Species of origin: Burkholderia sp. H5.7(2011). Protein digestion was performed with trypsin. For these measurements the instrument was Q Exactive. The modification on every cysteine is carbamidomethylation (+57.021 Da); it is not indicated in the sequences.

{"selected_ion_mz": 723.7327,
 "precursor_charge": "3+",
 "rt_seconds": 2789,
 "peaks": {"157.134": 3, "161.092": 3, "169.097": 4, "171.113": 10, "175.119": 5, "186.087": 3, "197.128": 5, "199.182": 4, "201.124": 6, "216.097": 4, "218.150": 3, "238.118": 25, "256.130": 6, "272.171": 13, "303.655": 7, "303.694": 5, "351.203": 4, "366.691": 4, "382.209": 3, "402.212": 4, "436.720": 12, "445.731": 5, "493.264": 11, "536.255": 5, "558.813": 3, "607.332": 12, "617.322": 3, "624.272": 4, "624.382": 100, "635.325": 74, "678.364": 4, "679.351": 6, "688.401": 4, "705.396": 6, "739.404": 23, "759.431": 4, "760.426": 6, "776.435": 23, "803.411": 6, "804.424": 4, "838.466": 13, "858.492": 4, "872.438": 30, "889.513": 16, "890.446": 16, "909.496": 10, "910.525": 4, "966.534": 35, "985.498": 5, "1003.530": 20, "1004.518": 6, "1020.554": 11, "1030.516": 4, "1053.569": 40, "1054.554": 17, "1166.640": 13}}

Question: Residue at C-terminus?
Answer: Arginine, R.

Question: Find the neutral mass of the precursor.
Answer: (m/z − 1.00728) × 3 = 2168.176 Da.

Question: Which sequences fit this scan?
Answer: HAQAAGVPASLLSGAVDPAALPR [almost certain, 99%]

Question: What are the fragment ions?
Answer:
175.12	y1
272.17	y2
624.38	y6
739.40	y7
838.47	y8
966.53	y10
1053.57	y11
1166.64	y12
536.26	b6
635.33	b7
366.69	b8++
803.41	b9
402.21	b9++
890.45	b10
445.73	b10++
1003.53	b11
558.81	b12++
617.32	b7-H2O
872.44	b10-H2O
436.72	b10-H2O++
493.26	b11-H2O++
607.33	a7
169.10	PA internal
197.13	VP internal
201.12	SL internal
216.10	SGA internal
238.12	PAS-H2O internal
256.13	PAS internal
Likely interfering peptide: LGANAMLAVSMAVAK (2+), giving b2 171.11, y2 218.15, y7 705.40, y8 776.44, y9 889.51, y10 1020.55